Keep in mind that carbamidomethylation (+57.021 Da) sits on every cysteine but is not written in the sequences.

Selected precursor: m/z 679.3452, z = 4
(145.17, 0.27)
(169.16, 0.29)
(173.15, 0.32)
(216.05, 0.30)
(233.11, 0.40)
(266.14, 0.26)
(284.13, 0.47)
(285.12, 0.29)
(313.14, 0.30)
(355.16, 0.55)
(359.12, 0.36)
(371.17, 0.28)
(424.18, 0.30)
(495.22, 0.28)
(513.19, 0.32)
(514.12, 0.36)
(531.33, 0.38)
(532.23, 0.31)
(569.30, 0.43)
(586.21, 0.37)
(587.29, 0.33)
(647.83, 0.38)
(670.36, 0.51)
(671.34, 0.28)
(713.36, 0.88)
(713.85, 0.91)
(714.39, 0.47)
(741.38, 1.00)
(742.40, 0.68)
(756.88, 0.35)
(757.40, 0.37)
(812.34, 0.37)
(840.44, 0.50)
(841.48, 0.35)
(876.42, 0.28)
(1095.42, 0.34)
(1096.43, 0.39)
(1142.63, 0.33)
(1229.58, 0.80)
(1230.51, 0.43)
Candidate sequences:
- ATSN(deam)GVVNTTQQSPVSSSQVATTIAHK, 0.85
Error: -0.1 ppm; Backbone bonds with an ion: 12 of 26; Protein: Carboxysome assembly protein CcmM (Tery_3849, Q10XY3); Organism: Trichodesmium erythraeum
Labelled peaks: 284.13 y2 | 355.16 y3 | 569.30 y5 | 670.36 y6 | 741.38 y7 | 371.17 y7^2+ | 840.44 y8 | 1142.63 y11 | 1229.58 y12 | 713.85 y14^2+ | 757.40 y15^2+ | 173.15 b2 | 531.33 b6 | 266.14 y2-H2O | 169.16 y3-H2O^2+ | 513.19 b6-H2O | 145.17 a2 | 671.34 y6 isotope | 841.48 y8 isotope | 1230.51 y12 isotope

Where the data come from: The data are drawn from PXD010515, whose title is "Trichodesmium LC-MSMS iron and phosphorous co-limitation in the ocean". Species: Trichodesmium erythraeum IMS101. Conditions of this sample: strain: IMS101. The peptides result from digestion with trypsin. Analysis was carried out on Orbitrap Fusion. The fragment scans are low resolution (about ±0.5 m/z).